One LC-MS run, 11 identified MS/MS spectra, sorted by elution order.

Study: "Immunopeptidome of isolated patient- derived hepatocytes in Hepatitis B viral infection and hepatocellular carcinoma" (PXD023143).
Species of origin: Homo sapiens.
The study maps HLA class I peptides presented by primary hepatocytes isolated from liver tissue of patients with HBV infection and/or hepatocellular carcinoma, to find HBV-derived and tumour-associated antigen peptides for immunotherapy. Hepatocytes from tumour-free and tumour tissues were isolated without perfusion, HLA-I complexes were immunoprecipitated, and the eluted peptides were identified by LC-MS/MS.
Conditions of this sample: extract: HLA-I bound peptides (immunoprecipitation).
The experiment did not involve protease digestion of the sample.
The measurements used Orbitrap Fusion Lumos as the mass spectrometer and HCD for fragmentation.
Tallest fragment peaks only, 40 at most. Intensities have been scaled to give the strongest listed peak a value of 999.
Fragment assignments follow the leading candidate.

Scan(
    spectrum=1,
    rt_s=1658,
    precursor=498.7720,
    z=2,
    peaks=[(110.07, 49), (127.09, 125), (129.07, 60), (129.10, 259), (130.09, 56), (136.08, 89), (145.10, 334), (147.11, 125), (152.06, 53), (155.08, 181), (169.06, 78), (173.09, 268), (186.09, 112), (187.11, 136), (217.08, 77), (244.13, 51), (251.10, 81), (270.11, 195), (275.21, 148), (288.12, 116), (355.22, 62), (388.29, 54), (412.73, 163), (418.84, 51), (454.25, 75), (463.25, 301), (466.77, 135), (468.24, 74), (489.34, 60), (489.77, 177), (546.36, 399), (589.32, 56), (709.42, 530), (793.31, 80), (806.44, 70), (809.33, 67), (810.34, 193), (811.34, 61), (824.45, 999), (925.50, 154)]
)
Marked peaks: 147.11 -> y(1) +K, 275.21 -> y(2) +K, 388.29 -> y(3) +I, 489.34 -> y(4) +T, 546.36 -> y(5) +G, 709.42 -> y(6) +Y, 355.22 -> y(6)++, 824.45 -> y(7) +D, 412.73 -> y(7)++, 925.50 -> y(8) +T, 463.25 -> y(8)++, 173.09 -> b(2) +AT, 288.12 -> b(3) +D, 129.10 -> y(1)-H2O, 130.09 -> y(1)-NH3, 806.44 -> y(7)-H2O, 454.25 -> y(8)-H2O++, 155.08 -> b(2)-H2O, 270.11 -> b(3)-H2O, 145.10 -> a(2), 489.77 -> p-H2O++, 217.08 -> TD internal, 136.08 -> Imm-Y
Plausible peptides:
1. ATDYGTIKK, probability 99%

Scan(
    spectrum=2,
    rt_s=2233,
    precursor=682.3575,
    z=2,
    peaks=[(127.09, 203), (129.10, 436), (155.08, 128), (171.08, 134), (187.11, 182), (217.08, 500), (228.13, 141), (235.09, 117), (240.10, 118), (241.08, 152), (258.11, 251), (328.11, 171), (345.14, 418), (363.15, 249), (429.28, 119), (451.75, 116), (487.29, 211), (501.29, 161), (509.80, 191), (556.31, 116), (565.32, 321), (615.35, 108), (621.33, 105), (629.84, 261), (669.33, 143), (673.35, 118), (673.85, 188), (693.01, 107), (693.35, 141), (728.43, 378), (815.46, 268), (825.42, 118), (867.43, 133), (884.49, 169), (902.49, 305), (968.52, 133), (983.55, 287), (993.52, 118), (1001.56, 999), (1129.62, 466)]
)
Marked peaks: 235.09 -> y(2) +ES, 363.15 -> y(3) +Q, 429.28 -> b(4), 615.35 -> b(6) +DA, 728.43 -> b(7) +L, 815.46 -> b(8) +S, 902.49 -> b(9) +S, 451.75 -> b(9)++, 1001.56 -> b(10) +V, 501.29 -> b(10)++, 1129.62 -> b(11) +Q, 565.32 -> b(11)++, 629.84 -> b(12)++ +E, 217.08 -> y(2)-H2O, 345.14 -> y(3)-H2O, 884.49 -> b(9)-H2O, 983.55 -> b(10)-H2O, 556.31 -> b(11)-H2O++, 673.35 -> p-H2O++, 673.85 -> p-NH3++, 187.11 -> SV internal, 228.13 -> VQ internal, 240.10 -> QE-H2O internal, 258.11 -> QE internal
Plausible peptides:
1. KTAKDALSSVQES, probability 99%

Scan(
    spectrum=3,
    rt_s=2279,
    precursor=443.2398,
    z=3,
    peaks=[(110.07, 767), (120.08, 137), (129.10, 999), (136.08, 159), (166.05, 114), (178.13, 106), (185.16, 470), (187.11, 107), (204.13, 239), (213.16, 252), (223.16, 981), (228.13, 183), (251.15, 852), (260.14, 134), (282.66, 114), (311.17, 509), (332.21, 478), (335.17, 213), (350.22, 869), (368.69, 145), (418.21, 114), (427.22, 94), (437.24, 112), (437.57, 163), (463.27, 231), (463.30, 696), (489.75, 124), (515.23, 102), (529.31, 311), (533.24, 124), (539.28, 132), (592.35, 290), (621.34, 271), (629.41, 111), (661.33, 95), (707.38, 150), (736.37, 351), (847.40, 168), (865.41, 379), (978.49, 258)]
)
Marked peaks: 204.13 -> y(2) +KG, 335.17 -> y(3) +M, 463.27 -> y(4) +K, 282.66 -> y(5)++ +T, 621.34 -> y(6) +G, 311.17 -> y(6)++, 736.37 -> y(7) +D, 368.69 -> y(7)++, 865.41 -> y(8) +E, 978.49 -> y(9) +L, 489.75 -> y(9)++, 539.28 -> y(10)++ +V, 251.15 -> b(2) +HI, 350.22 -> b(3) +V, 463.30 -> b(4) +L, 592.35 -> b(5) +E, 707.38 -> b(6) +D, 187.11 -> y(2)-NH3, 847.40 -> y(8)-H2O, 332.21 -> b(3)-H2O, 223.16 -> a(2), 437.24 -> p-H2O+++, 437.57 -> p-NH3+++, 185.16 -> IV-CO internal, 213.16 -> IV internal, 260.14 -> KM internal, 418.21 -> GTKM internal, 110.07 -> Imm-H
Plausible peptides:
1. HIVLEDGTKMKG, probability 99%

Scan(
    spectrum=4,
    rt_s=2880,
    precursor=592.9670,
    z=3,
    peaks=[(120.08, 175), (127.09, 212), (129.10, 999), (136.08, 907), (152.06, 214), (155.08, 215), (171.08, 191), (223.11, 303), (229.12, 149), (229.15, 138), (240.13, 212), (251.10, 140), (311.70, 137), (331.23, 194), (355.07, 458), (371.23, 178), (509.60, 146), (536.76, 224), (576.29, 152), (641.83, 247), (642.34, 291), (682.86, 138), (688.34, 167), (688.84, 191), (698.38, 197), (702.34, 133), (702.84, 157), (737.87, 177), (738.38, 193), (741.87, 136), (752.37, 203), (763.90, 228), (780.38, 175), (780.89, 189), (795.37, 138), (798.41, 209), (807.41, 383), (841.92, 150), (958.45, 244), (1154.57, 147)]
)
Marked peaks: 331.23 -> y(3) +KAL, 311.70 -> y(5)++ +YK, 1154.57 -> y(11), 641.83 -> y(12)++ +K, 698.38 -> y(13)++ +I, 763.90 -> y(14)++ +M, 509.60 -> y(14)+++, 807.41 -> y(15)++ +S, 251.10 -> b(2) +YS, 795.37 -> b(7), 798.41 -> y(15)-H2O++, 223.11 -> a(2), 136.08 -> Imm-Y, 642.34 -> y(12)++ iso1
Plausible peptides:
1. YSMIKGDTSGDYKKAL, probability 99%

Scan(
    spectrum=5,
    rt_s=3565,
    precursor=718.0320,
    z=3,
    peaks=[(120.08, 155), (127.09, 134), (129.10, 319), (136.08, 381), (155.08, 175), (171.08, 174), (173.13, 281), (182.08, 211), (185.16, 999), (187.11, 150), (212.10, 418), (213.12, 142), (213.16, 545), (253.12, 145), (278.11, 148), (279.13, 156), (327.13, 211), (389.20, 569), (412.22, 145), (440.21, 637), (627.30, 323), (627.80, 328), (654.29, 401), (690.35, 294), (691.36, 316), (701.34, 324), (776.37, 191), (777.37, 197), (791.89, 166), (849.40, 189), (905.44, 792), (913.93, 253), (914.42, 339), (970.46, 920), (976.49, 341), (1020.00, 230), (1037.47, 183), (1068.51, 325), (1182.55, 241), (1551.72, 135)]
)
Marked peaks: 389.20 -> y(4), 1037.47 -> y(10), 791.89 -> y(15)++, 849.40 -> y(16)++ +D, 913.93 -> y(17)++ +E, 970.46 -> y(18)++ +L, 1020.00 -> y(19)++ +V, 213.16 -> b(2) +IV, 187.11 -> y(2)-H2O, 185.16 -> a(2), 120.08 -> Imm-F, 136.08 -> Imm-Y, 914.42 -> y(17)++ iso1
Plausible peptides:
1. IVLEDGTKMKGYSFGHPSSV, probability 90%

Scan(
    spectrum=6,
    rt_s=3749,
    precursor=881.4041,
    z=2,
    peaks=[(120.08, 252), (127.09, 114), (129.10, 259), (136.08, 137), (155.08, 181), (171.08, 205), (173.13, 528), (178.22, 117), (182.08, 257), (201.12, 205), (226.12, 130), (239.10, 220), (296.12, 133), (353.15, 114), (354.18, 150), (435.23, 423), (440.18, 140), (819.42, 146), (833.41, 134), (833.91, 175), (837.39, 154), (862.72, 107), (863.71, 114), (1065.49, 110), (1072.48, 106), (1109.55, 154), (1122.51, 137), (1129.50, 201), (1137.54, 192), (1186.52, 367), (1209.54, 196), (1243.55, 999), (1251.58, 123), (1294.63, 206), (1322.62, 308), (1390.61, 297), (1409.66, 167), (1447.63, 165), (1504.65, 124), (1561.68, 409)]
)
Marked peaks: 182.08 -> y(1) +Y, 239.10 -> y(2) +G, 296.12 -> y(3) +G, 353.15 -> y(4) +G, 440.18 -> y(5) +S, 1072.48 -> y(12), 1129.50 -> y(13) +G, 1186.52 -> y(14) +G, 1243.55 -> y(15) +G, 1390.61 -> y(16) +F, 1447.63 -> y(17) +G, 1504.65 -> y(18) +G, 1561.68 -> y(19) +G, 201.12 -> b(2) +SL, 1137.54 -> b(13), 1251.58 -> b(15) +GG, 1322.62 -> b(16) +A, 1409.66 -> b(17) +S, 354.18 -> b(5)-H2O, 173.13 -> a(2), 1109.55 -> a(13), 1294.63 -> a(16), 120.08 -> Imm-F, 136.08 -> Imm-Y
Plausible peptides:
1. SLGGGFGGGSRGFGGASGGGY, probability 99%

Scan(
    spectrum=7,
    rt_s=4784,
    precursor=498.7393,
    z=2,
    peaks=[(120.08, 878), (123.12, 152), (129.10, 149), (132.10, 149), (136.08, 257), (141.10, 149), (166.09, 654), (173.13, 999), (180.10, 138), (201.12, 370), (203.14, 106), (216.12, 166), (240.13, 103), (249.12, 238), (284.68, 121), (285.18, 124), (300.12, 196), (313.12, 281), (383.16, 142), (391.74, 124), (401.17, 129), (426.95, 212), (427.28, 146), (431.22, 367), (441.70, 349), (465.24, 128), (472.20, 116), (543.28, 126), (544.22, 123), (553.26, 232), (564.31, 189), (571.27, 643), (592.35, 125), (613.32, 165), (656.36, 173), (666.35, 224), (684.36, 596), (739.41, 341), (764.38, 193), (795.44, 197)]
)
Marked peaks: 166.09 -> y(1) +F, 313.12 -> y(2) +M[Oxidation], 472.20 -> b(5), 571.27 -> b(6) +V, 684.36 -> b(7) +L, 249.12 -> y(2)-CH4SO, 764.38 -> y(7)-CH4SO, 553.26 -> b(6)-H2O, 666.35 -> b(7)-H2O, 141.10 -> a(2), 543.28 -> a(6), 656.36 -> a(7), 300.12 -> PSD internal, 401.17 -> PSDT internal, 613.32 -> PSDTVL internal, 120.08 -> Imm-F
Plausible peptides:
1. APSDTVLM[Oxidation]F, probability 99%

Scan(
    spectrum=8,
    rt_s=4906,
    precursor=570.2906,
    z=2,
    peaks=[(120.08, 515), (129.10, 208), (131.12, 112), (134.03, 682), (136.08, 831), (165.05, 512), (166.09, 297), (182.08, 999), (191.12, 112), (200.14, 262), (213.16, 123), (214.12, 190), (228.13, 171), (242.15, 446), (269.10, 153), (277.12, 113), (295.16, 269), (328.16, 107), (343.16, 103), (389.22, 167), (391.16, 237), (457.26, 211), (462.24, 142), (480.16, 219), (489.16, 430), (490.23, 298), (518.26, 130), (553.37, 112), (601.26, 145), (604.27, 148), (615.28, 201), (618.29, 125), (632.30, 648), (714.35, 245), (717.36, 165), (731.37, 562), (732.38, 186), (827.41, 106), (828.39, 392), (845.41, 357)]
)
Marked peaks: 182.08 -> y(1) +Y, 295.16 -> y(2) +I, 242.15 -> b(2) +IQ, 389.22 -> b(3) +F, 518.26 -> b(4) +E, 632.30 -> b(5) +N, 731.37 -> b(6) +V, 845.41 -> b(7) +N, 615.28 -> b(5)-NH3, 714.35 -> b(6)-NH3, 827.41 -> b(7)-H2O, 828.39 -> b(7)-NH3, 200.14 -> NI-CO internal, 214.12 -> NV internal, 228.13 -> NI internal, 277.12 -> FE internal, 328.16 -> NVN internal, 343.16 -> ENV internal, 391.16 -> FEN internal, 490.23 -> FENV internal, 120.08 -> Imm-F, 136.08 -> Imm-Y
Plausible peptides:
1. IQFENVNIY, probability 99%

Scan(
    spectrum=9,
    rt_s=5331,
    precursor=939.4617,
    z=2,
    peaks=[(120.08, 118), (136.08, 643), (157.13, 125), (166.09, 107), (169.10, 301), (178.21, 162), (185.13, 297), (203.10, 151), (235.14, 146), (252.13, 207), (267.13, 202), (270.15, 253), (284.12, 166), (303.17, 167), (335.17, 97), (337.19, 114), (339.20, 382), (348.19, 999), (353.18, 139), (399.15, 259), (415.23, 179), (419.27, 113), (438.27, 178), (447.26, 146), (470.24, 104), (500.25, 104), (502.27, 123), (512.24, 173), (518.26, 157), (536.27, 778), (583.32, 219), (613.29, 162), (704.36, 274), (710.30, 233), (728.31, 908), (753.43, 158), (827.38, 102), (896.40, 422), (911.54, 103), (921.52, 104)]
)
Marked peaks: 166.09 -> y(1) +F, 267.13 -> y(2) +T, 536.27 -> y(5) +PAT, 704.36 -> y(7) +PA, 185.13 -> b(2) +AI, 348.19 -> b(3) +Y, 447.26 -> b(4) +V, 518.26 -> y(5)-H2O, 157.13 -> a(2), 419.27 -> a(4), 169.10 -> PA internal, 203.10 -> TT internal, 252.13 -> PAT-H2O internal, 270.15 -> PAT internal, 284.12 -> PAD internal, 337.19 -> PAPA internal, 399.15 -> PADD internal, 512.24 -> PADDL internal, 613.29 -> PADDLT internal, 120.08 -> Imm-F, 136.08 -> Imm-Y
Plausible peptides:
1. AIYVPADDLTDPAPATTF, probability 90%

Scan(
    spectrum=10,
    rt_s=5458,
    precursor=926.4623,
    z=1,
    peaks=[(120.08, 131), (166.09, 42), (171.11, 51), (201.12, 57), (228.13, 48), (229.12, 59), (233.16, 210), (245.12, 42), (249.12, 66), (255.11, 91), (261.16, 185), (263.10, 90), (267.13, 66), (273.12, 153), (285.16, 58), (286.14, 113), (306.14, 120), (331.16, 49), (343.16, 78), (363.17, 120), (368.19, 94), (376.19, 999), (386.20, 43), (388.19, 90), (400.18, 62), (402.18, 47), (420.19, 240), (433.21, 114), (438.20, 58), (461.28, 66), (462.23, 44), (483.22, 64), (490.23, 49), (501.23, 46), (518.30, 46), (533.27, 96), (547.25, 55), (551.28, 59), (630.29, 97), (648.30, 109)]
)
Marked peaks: 166.09 -> y(1) +F, 267.13 -> y(2) +T, 438.20 -> y(5) +GGG, 551.28 -> y(6) +L, 261.16 -> b(2) +IF, 376.19 -> b(3) +D, 249.12 -> y(2)-H2O, 306.14 -> y(3)-H2O, 363.17 -> y(4)-H2O, 420.19 -> y(5)-H2O, 533.27 -> y(6)-H2O, 648.30 -> y(7)-H2O, 233.16 -> a(2), 171.11 -> LG internal, 201.12 -> DL-CO internal, 228.13 -> LGG internal, 229.12 -> DL internal, 263.10 -> FD internal, 273.12 -> GGGT internal, 285.16 -> LGGG internal, 286.14 -> DLG internal, 343.16 -> DLGG internal, 433.21 -> FDLG internal, 120.08 -> Imm-F
Plausible peptides:
1. IFDLGGGTF, probability 99%

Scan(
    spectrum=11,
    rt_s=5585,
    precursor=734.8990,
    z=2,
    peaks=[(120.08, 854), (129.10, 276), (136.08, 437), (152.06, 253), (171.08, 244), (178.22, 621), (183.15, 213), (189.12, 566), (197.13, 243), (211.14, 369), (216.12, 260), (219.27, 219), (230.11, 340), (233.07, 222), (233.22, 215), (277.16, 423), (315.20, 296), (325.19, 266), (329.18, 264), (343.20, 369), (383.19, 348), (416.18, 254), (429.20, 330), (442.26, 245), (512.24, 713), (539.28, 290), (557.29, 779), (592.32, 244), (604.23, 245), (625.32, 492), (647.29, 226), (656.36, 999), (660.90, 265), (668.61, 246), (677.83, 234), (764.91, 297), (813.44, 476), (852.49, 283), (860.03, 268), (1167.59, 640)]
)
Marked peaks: 189.12 -> y(2) +LG, 813.44 -> y(8), 230.11 -> b(3) +TGA, 343.20 -> b(4) +I, 442.26 -> b(5) +V, 557.29 -> b(6) +D, 656.36 -> b(7) +V, 852.49 -> b(9) +PV, 1167.59 -> b(12) +GEE, 325.19 -> b(4)-H2O, 539.28 -> b(6)-H2O, 315.20 -> a(4), 383.19 -> PVGE internal, 429.20 -> GEEL internal, 512.24 -> PVGEE internal, 625.32 -> PVGEEL internal
Plausible peptides:
1. TGAIVDVPVGEELLG, probability 99%